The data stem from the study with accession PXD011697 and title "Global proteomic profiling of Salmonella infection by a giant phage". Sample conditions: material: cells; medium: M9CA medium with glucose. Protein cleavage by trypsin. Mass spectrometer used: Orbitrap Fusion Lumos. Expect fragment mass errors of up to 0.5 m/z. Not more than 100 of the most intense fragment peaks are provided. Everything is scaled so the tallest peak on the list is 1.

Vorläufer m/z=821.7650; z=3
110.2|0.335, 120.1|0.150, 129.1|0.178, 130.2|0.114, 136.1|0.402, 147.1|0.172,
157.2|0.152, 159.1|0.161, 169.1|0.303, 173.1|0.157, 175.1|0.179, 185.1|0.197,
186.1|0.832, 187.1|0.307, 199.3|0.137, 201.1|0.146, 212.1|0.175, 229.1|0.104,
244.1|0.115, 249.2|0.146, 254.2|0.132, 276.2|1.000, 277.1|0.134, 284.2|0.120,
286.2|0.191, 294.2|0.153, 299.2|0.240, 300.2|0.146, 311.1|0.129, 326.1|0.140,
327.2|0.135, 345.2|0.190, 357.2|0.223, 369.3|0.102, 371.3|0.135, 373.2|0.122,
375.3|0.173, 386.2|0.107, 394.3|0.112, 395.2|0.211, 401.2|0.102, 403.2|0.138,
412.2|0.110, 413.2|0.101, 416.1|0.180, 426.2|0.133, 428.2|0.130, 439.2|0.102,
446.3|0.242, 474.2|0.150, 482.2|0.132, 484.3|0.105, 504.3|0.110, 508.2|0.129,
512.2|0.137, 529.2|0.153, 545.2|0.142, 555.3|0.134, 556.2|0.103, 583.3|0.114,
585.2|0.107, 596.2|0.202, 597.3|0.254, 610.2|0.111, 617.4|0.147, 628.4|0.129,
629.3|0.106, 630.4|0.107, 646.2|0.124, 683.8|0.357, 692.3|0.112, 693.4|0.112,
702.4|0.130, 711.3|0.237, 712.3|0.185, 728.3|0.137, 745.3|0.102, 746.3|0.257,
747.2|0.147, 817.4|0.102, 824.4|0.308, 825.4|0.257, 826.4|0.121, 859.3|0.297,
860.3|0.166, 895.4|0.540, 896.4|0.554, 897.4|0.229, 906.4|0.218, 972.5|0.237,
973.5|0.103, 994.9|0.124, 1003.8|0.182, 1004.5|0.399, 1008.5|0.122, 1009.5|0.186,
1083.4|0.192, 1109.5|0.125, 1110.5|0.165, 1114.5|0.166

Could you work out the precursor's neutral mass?
2462.273 Da; that is (m/z − 1.00728) times 3.

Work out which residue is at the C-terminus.
It is arginine (R).

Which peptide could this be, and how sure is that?
GQISAPVHSSFGWHLIELLDTR [0.99]

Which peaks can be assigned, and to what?
110.2 is imm H, 120.1 is imm F, 159.1 is imm W, 175.1 is y1, 186.1 is b2, 276.2 is y2, 299.2 is b3, 386.2 is b4, 439.2 is b5-18 or b9^2, 504.3 is y4, 617.4 is y5, 728.3 is y6-18, 746.3 is y6, 747.2 is y6 M+1, 972.5 is y8, 973.5 is y8 M+1, 1004.5 is y17^2, 1109.5 is y9

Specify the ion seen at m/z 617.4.
At m/z 617.4 the ion is y5, which denotes the last 5 residues (LLDTR), charge 1+.

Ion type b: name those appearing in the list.
b2, b3 and b4.

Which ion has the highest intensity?
What appears at m/z 276.2 is y2, namely the last 2 residues (TR), charge 1+.

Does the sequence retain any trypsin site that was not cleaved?
Count: 0.